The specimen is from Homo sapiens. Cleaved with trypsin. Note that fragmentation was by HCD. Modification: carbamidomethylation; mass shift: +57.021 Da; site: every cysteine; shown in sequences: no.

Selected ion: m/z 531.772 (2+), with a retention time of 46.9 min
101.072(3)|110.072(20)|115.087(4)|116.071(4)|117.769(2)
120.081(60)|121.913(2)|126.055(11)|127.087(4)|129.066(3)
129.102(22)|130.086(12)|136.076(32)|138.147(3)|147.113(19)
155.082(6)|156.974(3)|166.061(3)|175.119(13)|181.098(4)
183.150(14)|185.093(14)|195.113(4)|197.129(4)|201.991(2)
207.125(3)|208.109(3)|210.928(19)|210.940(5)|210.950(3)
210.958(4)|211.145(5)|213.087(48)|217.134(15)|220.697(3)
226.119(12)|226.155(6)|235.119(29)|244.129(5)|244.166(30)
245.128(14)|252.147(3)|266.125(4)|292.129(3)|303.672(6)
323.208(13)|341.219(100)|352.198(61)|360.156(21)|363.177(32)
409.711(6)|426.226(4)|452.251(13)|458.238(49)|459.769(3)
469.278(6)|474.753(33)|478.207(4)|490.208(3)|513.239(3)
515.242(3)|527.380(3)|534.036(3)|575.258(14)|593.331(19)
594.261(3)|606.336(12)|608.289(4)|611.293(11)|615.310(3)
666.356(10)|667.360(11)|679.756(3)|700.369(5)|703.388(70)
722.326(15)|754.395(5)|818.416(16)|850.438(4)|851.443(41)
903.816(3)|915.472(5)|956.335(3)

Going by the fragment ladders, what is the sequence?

The neutral mass calculated from the precursor m/z 531.772 and charge 2+ is 1061.529 Da.

y series from the C-terminal end, starting value H2O + H+ (19.018):
y1 147.113: +128.095 = K
y2 244.166: +97.053 = P
y3 341.219: +97.053 = P
y4 469.278: +128.059 = Q
y5 606.336: +137.058 = H
y6 703.388: +97.052 = P
y7 818.416: +115.028 = tentatively D
y8 915.472: +97.056 = P
How far from the last y ion to MH+? 147.06 = F

Beginning at a proton (1.007), read the b ions from the N-terminus:
b2 245.128: +244.121 = tentatively F + P, or L/I + M, order unknown
b3 360.156: +115.028 = tentatively D
b ion 722.326: +362.170 = a gap (residues unknown)
How far from the last b ion to MH+ minus water? 322.20 = a gap (residues unknown)

Reading, N- to C-terminus: FP{115.028}PHQPPK (unresolved stretches are given as masses).

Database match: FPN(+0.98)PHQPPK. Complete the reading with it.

115.028 Da is N(+0.98), whose residues add up to 115.027.
Calculated mass 1061.529 Da; observed 1061.529 Da.

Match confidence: 99%
Peak assignments:
101.072,Imm-Q
110.072,Imm-H
120.081,Imm-F
129.102,y1-H2O
130.086,y1-NH3
147.113,y1
185.093,internal-PN(+0.98)-CO
195.113,internal-PP
207.125,internal-PH-CO
213.087,internal-PN(+0.98)
217.134,a2
226.119,internal-QP
226.155,y2-H2O
235.119,internal-PH
244.166,y2
245.128,b2
266.125,internal-HQ
303.672,y5 2+
323.208,y3-H2O
341.219,y3
352.198,y6 2+
360.156,b3
363.177,internal-PHQ
409.711,y7 2+
452.251,y4-NH3
458.238,y8 2+
469.278,y4
478.207,internal-N(+0.98)PHQ
575.258,internal-PN(+0.98)PHQ
606.336,y5
703.388,y6
722.326,b6
818.416,y7
915.472,y8